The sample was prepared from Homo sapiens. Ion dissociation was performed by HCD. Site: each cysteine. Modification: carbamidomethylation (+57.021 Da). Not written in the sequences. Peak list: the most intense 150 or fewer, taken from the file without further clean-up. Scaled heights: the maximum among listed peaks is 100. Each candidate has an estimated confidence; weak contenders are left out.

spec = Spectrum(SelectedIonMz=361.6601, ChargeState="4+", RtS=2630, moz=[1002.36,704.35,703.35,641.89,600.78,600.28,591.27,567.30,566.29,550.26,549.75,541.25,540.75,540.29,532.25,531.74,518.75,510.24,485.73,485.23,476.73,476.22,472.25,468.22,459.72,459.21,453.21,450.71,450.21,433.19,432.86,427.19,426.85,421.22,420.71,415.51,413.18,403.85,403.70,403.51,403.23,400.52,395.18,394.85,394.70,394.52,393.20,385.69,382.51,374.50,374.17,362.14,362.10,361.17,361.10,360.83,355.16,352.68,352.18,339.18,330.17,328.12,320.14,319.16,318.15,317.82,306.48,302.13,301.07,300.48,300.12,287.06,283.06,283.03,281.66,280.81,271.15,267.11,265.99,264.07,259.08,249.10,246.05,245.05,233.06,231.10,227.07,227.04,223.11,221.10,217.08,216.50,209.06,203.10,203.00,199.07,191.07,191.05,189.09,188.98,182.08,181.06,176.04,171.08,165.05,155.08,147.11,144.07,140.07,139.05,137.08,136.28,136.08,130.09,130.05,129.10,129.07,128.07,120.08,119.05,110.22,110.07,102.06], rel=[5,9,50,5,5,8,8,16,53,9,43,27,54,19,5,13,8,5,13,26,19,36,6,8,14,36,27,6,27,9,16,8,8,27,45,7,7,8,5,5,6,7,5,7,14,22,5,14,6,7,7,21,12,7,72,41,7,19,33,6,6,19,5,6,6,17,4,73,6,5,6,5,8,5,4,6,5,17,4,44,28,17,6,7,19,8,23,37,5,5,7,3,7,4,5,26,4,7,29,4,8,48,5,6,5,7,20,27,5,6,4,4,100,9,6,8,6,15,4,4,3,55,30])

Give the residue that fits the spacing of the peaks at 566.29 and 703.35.
Gap 137.06: histidine (H), residue mass 137.06.

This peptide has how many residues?
Number of residues: 11.

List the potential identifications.
EDTEEHHLRDY (very high)

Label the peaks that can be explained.
182.08 [y1] | 453.21 [y3] | 566.29 [y4] | 703.35 [y5] | 352.18 [y5^2+] | 420.71 [y6^2+] | 280.81 [y6^3+] | 485.23 [y7^2+] | 549.75 [y8^2+] | 600.28 [y9^2+] | 400.52 [y9^3+] | 476.22 [y7-H2O^2+] | 540.75 [y8-H2O^2+] | 591.27 [y9-H2O^2+] | 227.07 [b2-H2O] | 328.12 [b3-H2O] | 102.06 [a1] | 217.08 [a2] | 203.10 [TE-CO internal] | 231.10 [TE internal] | 249.10 [EH-H2O internal] | 267.11 [EH internal] | 110.07 [imm(H)] | 136.08 [imm(Y)] | 137.08 [imm(Y) isotope] | 352.68 [y5^2+ isotope] | 421.22 [y6^2+ isotope] | 476.73 [y7-H2O^2+ isotope] | 485.73 [y7^2+ isotope] | 541.25 [y8-H2O^2+ isotope] | 550.26 [y8^2+ isotope] | 567.30 [y4 isotope] | 600.78 [y9^2+ isotope]

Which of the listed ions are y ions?
y1, y3, y4, y5, y6, y7, y8 and y9.

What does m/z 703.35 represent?
m/z 703.35, ion y5, the last 5 residues (HLRDY), charge 1+.

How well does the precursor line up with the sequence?
The m/z should be 361.6588 in theory, so the error is +3.5 ppm.